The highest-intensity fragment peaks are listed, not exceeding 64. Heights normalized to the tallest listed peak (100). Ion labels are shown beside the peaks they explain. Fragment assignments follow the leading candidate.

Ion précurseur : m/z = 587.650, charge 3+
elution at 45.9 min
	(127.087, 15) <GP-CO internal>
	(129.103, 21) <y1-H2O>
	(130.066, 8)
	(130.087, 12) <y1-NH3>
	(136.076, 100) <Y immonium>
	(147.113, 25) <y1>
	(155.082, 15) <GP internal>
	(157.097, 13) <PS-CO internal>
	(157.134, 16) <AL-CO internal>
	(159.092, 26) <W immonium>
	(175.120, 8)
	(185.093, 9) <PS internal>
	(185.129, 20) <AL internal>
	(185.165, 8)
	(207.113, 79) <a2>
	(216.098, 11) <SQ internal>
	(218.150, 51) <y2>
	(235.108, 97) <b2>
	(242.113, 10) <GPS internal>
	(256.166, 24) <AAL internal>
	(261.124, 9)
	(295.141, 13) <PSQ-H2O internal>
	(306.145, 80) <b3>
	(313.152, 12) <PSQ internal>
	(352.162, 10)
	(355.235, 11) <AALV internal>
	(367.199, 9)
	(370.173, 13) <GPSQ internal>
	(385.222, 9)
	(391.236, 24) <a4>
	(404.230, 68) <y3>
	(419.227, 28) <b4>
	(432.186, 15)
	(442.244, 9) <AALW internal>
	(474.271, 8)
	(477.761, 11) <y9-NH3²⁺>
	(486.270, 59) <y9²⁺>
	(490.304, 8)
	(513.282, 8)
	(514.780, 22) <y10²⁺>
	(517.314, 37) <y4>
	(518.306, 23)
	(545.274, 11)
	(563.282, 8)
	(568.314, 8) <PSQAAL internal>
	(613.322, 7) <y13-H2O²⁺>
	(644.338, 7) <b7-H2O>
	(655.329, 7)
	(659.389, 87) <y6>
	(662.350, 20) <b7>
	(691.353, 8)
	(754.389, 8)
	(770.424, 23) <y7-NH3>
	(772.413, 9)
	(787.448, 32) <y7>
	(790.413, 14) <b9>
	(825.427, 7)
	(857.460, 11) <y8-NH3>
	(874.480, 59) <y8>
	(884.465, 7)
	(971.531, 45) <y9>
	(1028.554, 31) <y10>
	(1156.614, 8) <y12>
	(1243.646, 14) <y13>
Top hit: YAALVSGAGPSQAALWAK - near certain, 99%
Modified residues: none; Theoretical neutral mass: 1759.9257 Da; Intensity explained: 87%; Backbone bonds with an ion: 15 of 17; Species: Homo sapiens; Measured neutral mass: 1759.928 Da; Order not fixed by the main ion series: Y1-A2

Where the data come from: The sample was sourced from Homo sapiens. Fragmentation technique: HCD.